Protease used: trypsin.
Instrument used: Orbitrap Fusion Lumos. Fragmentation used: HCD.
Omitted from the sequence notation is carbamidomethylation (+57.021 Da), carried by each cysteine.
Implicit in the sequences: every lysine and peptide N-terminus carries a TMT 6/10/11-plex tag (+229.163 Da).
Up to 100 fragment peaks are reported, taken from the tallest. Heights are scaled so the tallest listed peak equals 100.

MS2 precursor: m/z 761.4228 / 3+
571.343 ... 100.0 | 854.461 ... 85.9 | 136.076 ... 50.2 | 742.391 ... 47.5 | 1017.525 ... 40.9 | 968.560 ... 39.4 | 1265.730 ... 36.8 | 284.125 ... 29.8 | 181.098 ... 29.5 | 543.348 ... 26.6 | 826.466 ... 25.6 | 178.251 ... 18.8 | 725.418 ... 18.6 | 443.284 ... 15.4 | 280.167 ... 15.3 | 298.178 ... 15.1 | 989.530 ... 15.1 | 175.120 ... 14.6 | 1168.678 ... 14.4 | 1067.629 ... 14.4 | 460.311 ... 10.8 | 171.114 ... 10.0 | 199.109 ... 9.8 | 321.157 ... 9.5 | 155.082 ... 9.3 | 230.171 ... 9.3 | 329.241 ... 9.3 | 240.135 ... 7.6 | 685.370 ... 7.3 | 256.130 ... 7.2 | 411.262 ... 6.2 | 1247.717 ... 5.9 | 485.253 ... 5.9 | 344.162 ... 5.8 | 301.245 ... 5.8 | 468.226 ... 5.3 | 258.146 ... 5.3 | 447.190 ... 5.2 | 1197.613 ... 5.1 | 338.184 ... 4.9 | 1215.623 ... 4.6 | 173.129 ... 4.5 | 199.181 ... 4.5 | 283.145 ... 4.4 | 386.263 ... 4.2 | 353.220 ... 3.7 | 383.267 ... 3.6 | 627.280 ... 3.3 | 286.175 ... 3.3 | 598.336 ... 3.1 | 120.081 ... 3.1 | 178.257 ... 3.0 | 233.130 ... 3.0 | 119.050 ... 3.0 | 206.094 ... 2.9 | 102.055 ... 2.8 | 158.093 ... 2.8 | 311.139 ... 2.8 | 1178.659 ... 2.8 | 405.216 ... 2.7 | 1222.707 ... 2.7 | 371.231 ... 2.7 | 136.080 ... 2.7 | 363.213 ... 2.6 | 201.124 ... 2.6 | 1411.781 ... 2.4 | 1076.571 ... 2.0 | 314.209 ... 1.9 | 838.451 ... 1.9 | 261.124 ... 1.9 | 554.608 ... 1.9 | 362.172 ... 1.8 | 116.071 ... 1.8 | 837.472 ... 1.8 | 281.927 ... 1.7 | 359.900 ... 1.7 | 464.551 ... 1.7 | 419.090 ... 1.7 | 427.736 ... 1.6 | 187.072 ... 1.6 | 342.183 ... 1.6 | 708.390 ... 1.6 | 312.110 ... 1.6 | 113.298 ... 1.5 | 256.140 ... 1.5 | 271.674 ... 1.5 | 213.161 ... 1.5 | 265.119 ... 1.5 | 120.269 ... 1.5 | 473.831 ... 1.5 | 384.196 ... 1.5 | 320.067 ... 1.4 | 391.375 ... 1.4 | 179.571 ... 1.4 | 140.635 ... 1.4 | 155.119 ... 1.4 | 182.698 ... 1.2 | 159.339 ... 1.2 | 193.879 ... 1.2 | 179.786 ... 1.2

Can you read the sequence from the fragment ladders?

Precursor m/z 761.4228, charge 3+, neutral mass 2281.247 Da.

y series from the C-terminal end, starting value H2O + H+ (19.018):
y1 175.120: +156.102 = R
y2 338.184: +163.064 = Y
y3 485.253: +147.069 = F
y4 598.336: +113.083 = L/I
y5 685.370: +87.034 = S
y6 742.391: +57.021 = G
y8 968.560: +226.169 = perhaps L/I + L/I
y9 1067.629: +99.069 = V
y10 1168.678: +101.049 = T
y11 1265.730: +97.052 = P
Step from the final y ion to the whole peptide (MH+): 1016.52 = a gap that this step does not resolve

b ions, from the N-terminus, starting at a proton (1.007):
b1 329.241: +328.234 = V with the terminal +229.16
b2 386.263: +57.022 = G
b3 443.284: +57.021 = G
b4 571.343: +128.059 = Q
b6 725.418: +154.075 = a gap that fits G + P (order open)
b7 854.461: +129.043 = E
b8 1017.525: +163.064 = Y
b10 1215.623: +198.098 = a gap that fits P + T (order open)

The steps fix VGGQ<154.075>EYPTV<226.169>GSLFYR, where a mass stands for residues that they leave open. I and L are not distinguished.

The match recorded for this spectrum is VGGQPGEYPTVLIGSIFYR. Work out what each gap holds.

154.075 Da is PG, whose residues add up to 154.074.
226.169 Da is LI, whose residues add up to 226.168.
The peptide's calculated mass is 2281.231 Da.

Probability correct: 99%
Fragment ions: imm(E) at 102.06, imm(F) at 120.08, imm(Y) at 136.08, internal PG at 155.08, y1-NH3 at 158.09, internal IG at 171.11, internal TV-CO at 173.13, y1 at 175.12, internal PT-H2O at 181.10, internal GE at 187.07, internal PT at 199.11, internal TV at 201.12, internal VL at 213.16, intact tag at 230.17, internal YP-CO at 233.13, internal IGS-H2O at 240.14, internal IGS at 258.15, internal YP at 261.12, internal PTV-H2O at 280.17, internal FY-CO at 283.15, internal PGE at 284.13, internal PTV at 298.18, a1 at 301.25, internal FY at 311.14, internal TVL at 314.21, y2-NH3 at 321.16, b1 at 329.24, y2 at 338.18, internal YPT-H2O at 344.16, internal YPT at 362.17, internal LIGS at 371.23, internal VLIG at 383.27, b2 at 386.26, internal GSIF at 405.22, internal PTVL at 411.26, b3 at 443.28, internal PGEY at 447.19, y3-NH3 at 468.23, y3 at 485.25, a4 at 543.35, b4 at 571.34, y4 at 598.34, y5 at 685.37, b6-NH3 at 708.39, b6 at 725.42, y6 at 742.39, a7 at 826.47, y7-H2O at 837.47, y7-NH3 at 838.45, b7 at 854.46, y8 at 968.56, a8 at 989.53, b8 at 1017.53, y9 at 1067.63, y10 at 1168.68, b10-H2O at 1197.61, b10 at 1215.62, y11-H2O at 1247.72, y11 at 1265.73, y12-NH3 at 1411.78